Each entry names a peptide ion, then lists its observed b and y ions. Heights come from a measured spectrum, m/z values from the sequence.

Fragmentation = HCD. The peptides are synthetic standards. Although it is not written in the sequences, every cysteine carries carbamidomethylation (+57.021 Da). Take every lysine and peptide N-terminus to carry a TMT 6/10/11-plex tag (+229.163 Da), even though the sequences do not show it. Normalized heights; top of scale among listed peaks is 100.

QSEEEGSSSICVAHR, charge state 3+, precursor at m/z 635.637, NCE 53
• productMz:156.593 intensity:2 id:y2^2
• productMz:175.119 intensity:100 id:y1
• productMz:312.178 intensity:19 id:y2
• productMz:358.229 intensity:88 id:b1
• productMz:383.215 intensity:38 id:y3
• productMz:445.261 intensity:62 id:b2
• productMz:482.283 intensity:24 id:y4
• productMz:574.303 intensity:94 id:b3
• productMz:642.314 intensity:46 id:y5
• productMz:703.346 intensity:75 id:b4
• productMz:755.398 intensity:10 id:y6
• productMz:832.389 intensity:21 id:b5
• productMz:842.430 intensity:9 id:y7
• productMz:889.410 intensity:15 id:b6
• productMz:929.462 intensity:4 id:y8
• productMz:976.442 intensity:4 id:b7

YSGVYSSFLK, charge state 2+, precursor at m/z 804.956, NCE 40
• productMz:376.276 intensity:100 id:y1
• productMz:393.234 intensity:59 id:b1
• productMz:480.266 intensity:35 id:b2
• productMz:489.360 intensity:43 id:y2
• productMz:537.287 intensity:80 id:b3
• productMz:723.460 intensity:25 id:y4
• productMz:799.419 intensity:36 id:b5
• productMz:810.492 intensity:29 id:y5
• productMz:886.451 intensity:23 id:b6
• productMz:1072.624 intensity:3 id:y7
• productMz:1120.551 intensity:12 id:b8
• productMz:1129.646 intensity:6 id:y8
• productMz:1216.677 intensity:12 id:y9
• productMz:1233.635 intensity:6 id:b9

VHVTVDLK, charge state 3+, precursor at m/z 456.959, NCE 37
• productMz:233.652 intensity:25 id:b2^2
• productMz:283.187 intensity:10 id:b3^2
• productMz:329.239 intensity:34 id:b1
• productMz:333.710 intensity:27 id:b4^2
• productMz:376.276 intensity:40 id:y1
• productMz:383.245 intensity:1 id:b5^2
• productMz:440.758 intensity:5 id:b6^2
• productMz:466.298 intensity:100 id:b2
• productMz:489.360 intensity:45 id:y2
• productMz:565.366 intensity:12 id:b3
• productMz:604.387 intensity:48 id:y3
• productMz:666.414 intensity:5 id:b4
• productMz:703.455 intensity:19 id:y4
• productMz:804.503 intensity:11 id:y5
• productMz:880.509 intensity:2 id:b6

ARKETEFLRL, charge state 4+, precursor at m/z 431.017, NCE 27
• productMz:132.102 intensity:9 id:y1
• productMz:229.158 intensity:9 id:b2^2
• productMz:288.203 intensity:12 id:y2
• productMz:301.207 intensity:6 id:b1
• productMz:315.208 intensity:100 id:b4^3
• productMz:348.890 intensity:9 id:b5^3
• productMz:391.905 intensity:64 id:b6^3
• productMz:401.287 intensity:39 id:y3
• productMz:422.254 intensity:9 id:y8^3
• productMz:440.927 intensity:43 id:b7^3
• productMz:478.622 intensity:36 id:b8^3
• productMz:548.355 intensity:74 id:y4
• productMz:677.398 intensity:19 id:y5
• productMz:778.446 intensity:30 id:y6

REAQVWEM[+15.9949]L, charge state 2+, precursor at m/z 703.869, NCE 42
• productMz:132.102 intensity:19 id:y1
• productMz:279.137 intensity:19 id:y2
• productMz:357.708 intensity:97 id:b4^2
• productMz:386.271 intensity:24 id:b1
• productMz:407.243 intensity:72 id:b5^2
• productMz:500.282 intensity:74 id:b6^2
• productMz:515.314 intensity:12 id:b2
• productMz:564.804 intensity:100 id:b7^2
• productMz:586.351 intensity:22 id:b3
• productMz:714.410 intensity:96 id:b4
• productMz:813.478 intensity:77 id:b5
• productMz:999.557 intensity:28 id:b6
• productMz:1128.600 intensity:29 id:b7

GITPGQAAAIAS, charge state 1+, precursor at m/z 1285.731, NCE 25
• productMz:287.192 intensity:2 id:b1
• productMz:400.276 intensity:13 id:b2
• productMz:501.323 intensity:54 id:b3
• productMz:655.398 intensity:5 id:b5
• productMz:783.456 intensity:28 id:b6
• productMz:785.415 intensity:41 id:y9
• productMz:854.493 intensity:33 id:b7
• productMz:886.463 intensity:11 id:y10
• productMz:925.530 intensity:40 id:b8
• productMz:996.568 intensity:63 id:b9
• productMz:1109.652 intensity:100 id:b10
• productMz:1180.689 intensity:62 id:b11

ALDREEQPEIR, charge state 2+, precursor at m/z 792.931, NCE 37
• productMz:175.119 intensity:55 id:y1
• productMz:288.203 intensity:100 id:y2
• productMz:301.207 intensity:15 id:b1
• productMz:407.735 intensity:2 id:b5^2
• productMz:414.291 intensity:8 id:b2
• productMz:472.256 intensity:7 id:b6^2
• productMz:514.298 intensity:14 id:y4
• productMz:528.775 intensity:37 id:y8^2
• productMz:529.318 intensity:36 id:b3
• productMz:536.285 intensity:9 id:b7^2
• productMz:584.812 intensity:3 id:b8^2
• productMz:586.289 intensity:2 id:y9^2
• productMz:642.357 intensity:21 id:y5
• productMz:642.831 intensity:2 id:y10^2
• productMz:649.333 intensity:28 id:b9^2
• productMz:685.419 intensity:5 id:b4
• productMz:705.875 intensity:14 id:b10^2
• productMz:771.400 intensity:12 id:y6
• productMz:814.462 intensity:5 id:b5
• productMz:900.442 intensity:12 id:y7
• productMz:943.505 intensity:20 id:b6
• productMz:1056.543 intensity:11 id:y8
• productMz:1071.563 intensity:9 id:b7
• productMz:1168.616 intensity:2 id:b8
• productMz:1297.659 intensity:41 id:b9

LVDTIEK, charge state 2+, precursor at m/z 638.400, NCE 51
• productMz:343.254 intensity:97 id:b1
• productMz:376.276 intensity:37 id:y1
• productMz:442.323 intensity:23 id:b2
• productMz:505.318 intensity:18 id:y2
• productMz:557.350 intensity:100 id:b3
• productMz:618.402 intensity:5 id:y3
• productMz:658.397 intensity:15 id:b4
• productMz:719.450 intensity:5 id:y4
• productMz:834.477 intensity:2 id:y5

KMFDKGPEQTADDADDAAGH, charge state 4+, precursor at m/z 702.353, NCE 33
• productMz:156.077 intensity:100 id:y1
• productMz:213.098 intensity:63 id:y2
• productMz:284.135 intensity:20 id:y3
• productMz:294.218 intensity:5 id:b1^2
• productMz:355.172 intensity:16 id:y4
• productMz:359.738 intensity:3 id:b2^2
• productMz:433.272 intensity:3 id:b3^2
• productMz:446.612 intensity:2 id:b5^3
• productMz:465.619 intensity:4 id:b6^3
• productMz:470.199 intensity:9 id:y5
• productMz:490.786 intensity:26 id:b4^2
• productMz:497.970 intensity:2 id:b7^3
• productMz:540.984 intensity:16 id:b8^3
• productMz:583.671 intensity:23 id:b9^3
• productMz:585.226 intensity:5 id:y6
• productMz:587.428 intensity:2 id:b1
• productMz:617.353 intensity:20 id:b10^3
• productMz:641.032 intensity:14 id:b11^3
• productMz:656.263 intensity:6 id:y7
• productMz:669.415 intensity:5 id:b5^2
• productMz:679.375 intensity:28 id:b12^3
• productMz:717.717 intensity:39 id:b13^3
• productMz:741.396 intensity:13 id:b14^3
• productMz:771.290 intensity:5 id:y8
• productMz:779.738 intensity:26 id:b15^3
• productMz:810.973 intensity:6 id:b8^2
• productMz:818.081 intensity:85 id:b16^3
• productMz:841.760 intensity:29 id:b17^3
• productMz:865.439 intensity:10 id:b18^3
• productMz:875.002 intensity:4 id:b9^2
• productMz:884.446 intensity:17 id:b19^3
• productMz:886.317 intensity:5 id:y9
• productMz:913.921 intensity:2 id:y16^2
• productMz:925.526 intensity:3 id:b10^2
• productMz:957.354 intensity:3 id:y10
• productMz:961.045 intensity:3 id:b11^2
• productMz:980.564 intensity:3 id:b4
• productMz:1018.558 intensity:2 id:b12^2
• productMz:1058.402 intensity:2 id:y11
• productMz:1076.072 intensity:3 id:b13^2
• productMz:1111.590 intensity:1 id:b14^2
• productMz:1169.104 intensity:1 id:b15^2
• productMz:1226.617 intensity:4 id:b16^2

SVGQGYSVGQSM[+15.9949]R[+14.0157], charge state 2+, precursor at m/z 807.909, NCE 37
• productMz:189.135 intensity:71 id:y1
• productMz:317.202 intensity:100 id:b1
• productMz:336.170 intensity:2 id:y2
• productMz:354.179 intensity:2 id:y6^2
• productMz:416.271 intensity:62 id:b2
• productMz:473.292 intensity:33 id:b3
• productMz:601.351 intensity:46 id:b4
• productMz:608.282 intensity:4 id:y5
• productMz:658.372 intensity:41 id:b5
• productMz:821.435 intensity:44 id:b6
• productMz:908.468 intensity:54 id:b7
• productMz:1007.536 intensity:34 id:b8
• productMz:1014.467 intensity:6 id:y9
• productMz:1064.557 intensity:27 id:b9
• productMz:1192.616 intensity:21 id:b10
• productMz:1199.547 intensity:7 id:y11
• productMz:1279.648 intensity:13 id:b11
• productMz:1298.616 intensity:3 id:y12

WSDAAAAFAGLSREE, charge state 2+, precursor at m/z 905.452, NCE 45
• productMz:148.060 intensity:4 id:y1
• productMz:277.103 intensity:5 id:y2
• productMz:416.250 intensity:28 id:b1
• productMz:433.204 intensity:11 id:y3
• productMz:503.282 intensity:15 id:b2
• productMz:520.236 intensity:11 id:y4
• productMz:618.308 intensity:100 id:b3
• productMz:633.320 intensity:5 id:y5
• productMz:689.346 intensity:44 id:b4
• productMz:690.342 intensity:16 id:y6
• productMz:760.383 intensity:62 id:b5
• productMz:761.379 intensity:20 id:y7
• productMz:831.420 intensity:52 id:b6
• productMz:902.457 intensity:37 id:b7
• productMz:908.447 intensity:3 id:y8
• productMz:979.484 intensity:6 id:y9
• productMz:1049.525 intensity:5 id:b8
• productMz:1050.521 intensity:5 id:y10
• productMz:1120.562 intensity:3 id:b9
• productMz:1121.559 intensity:6 id:y11
• productMz:1177.584 intensity:3 id:b10
• productMz:1192.596 intensity:22 id:y12
• productMz:1307.623 intensity:3 id:y13
• productMz:1394.655 intensity:4 id:y14

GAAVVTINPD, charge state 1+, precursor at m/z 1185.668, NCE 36
• productMz:231.098 intensity:8 id:y2
• productMz:287.192 intensity:6 id:b1
• productMz:358.229 intensity:21 id:b2
• productMz:429.266 intensity:80 id:b3
• productMz:528.334 intensity:100 id:b4
• productMz:627.403 intensity:72 id:b5
• productMz:728.450 intensity:52 id:b6
• productMz:841.534 intensity:7 id:b7
• productMz:955.577 intensity:11 id:b8